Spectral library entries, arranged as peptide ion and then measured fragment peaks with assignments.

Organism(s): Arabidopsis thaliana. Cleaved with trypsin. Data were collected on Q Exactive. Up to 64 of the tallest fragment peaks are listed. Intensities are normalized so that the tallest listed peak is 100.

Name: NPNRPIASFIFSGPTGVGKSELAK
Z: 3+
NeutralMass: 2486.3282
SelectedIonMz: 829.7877
peak_mz: [425.72, 444.76, 476.27, 481.75, 485.27, 490.26, 499.27, 543.81, 555.81, 563.32, 572.33, 586.32, 615.84, 629.34, 663.88, 675.41, 689.37, 692.38, 732.43, 742.41, 756.39, 763.42, 772.42, 776.36, 813.41, 823.78, 832.45, 850.46, 869.47, 888.52, 900.45, 926.50, 940.51, 957.57, 969.53, 989.57, 997.53, 1013.54, 1068.60, 1079.06, 1082.61, 1086.62, 1110.61, 1125.63, 1143.64, 1195.63, 1230.67, 1257.68, 1316.71, 1344.70, 1373.75, 1377.74, 1401.73, 1430.71]
h: [11, 4, 5, 7, 10, 19, 32, 28, 16, 4, 26, 3, 18, 7, 4, 3, 16, 4, 29, 3, 3, 6, 3, 2, 5, 15, 11, 23, 6, 23, 3, 3, 7, 8, 21, 18, 100, 4, 11, 7, 33, 60, 81, 4, 56, 7, 94, 40, 14, 35, 12, 55, 64, 13]
assignment: [null, "y9++", null, null, null, "b9-H2O++", "b9++", "y11++", "b10++", "y12-H2O++", "y12++", null, "y13++", "b11++", null, "y6", "y14++", null, "y7", null, null, "b7", null, null, null, "precursor-H2O+++", "b8-H2O", "b8", null, "y9", null, null, null, null, "a9", "y10", "b9", null, null, "b21++", "a10", "y11", "b10", "y12-H2O", "y12", null, "y13", "b11", "a12", "b12", null, "y14", "b13", null]
Conf.: 0.99